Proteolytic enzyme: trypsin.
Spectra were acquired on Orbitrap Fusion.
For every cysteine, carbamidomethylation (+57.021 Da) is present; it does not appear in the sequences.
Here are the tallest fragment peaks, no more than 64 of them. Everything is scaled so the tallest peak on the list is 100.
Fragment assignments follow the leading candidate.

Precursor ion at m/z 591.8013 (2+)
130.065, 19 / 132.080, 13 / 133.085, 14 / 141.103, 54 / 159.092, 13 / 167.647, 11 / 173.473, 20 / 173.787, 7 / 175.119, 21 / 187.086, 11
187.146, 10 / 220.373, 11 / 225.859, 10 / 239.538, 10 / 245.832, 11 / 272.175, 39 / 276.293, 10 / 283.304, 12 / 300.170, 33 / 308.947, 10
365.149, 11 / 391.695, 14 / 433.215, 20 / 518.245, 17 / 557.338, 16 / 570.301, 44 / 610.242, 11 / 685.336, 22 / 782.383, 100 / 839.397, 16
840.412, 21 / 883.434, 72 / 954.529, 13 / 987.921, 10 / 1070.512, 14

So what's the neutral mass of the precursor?
The calculation (m/z − 1.00728) × 2 returns 1181.588 Da.

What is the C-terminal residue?
That is arginine (R).

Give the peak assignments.
175.119 y1 | 570.301 y4 | 685.336 y5 | 782.383 y6 | 391.695 y6++ | 883.434 y7 | 300.170 b2 | 433.215 y7-H2O++ | 272.175 a2 | 159.092 Imm-W

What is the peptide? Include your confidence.
IWTPDTFFR
Probability: 99%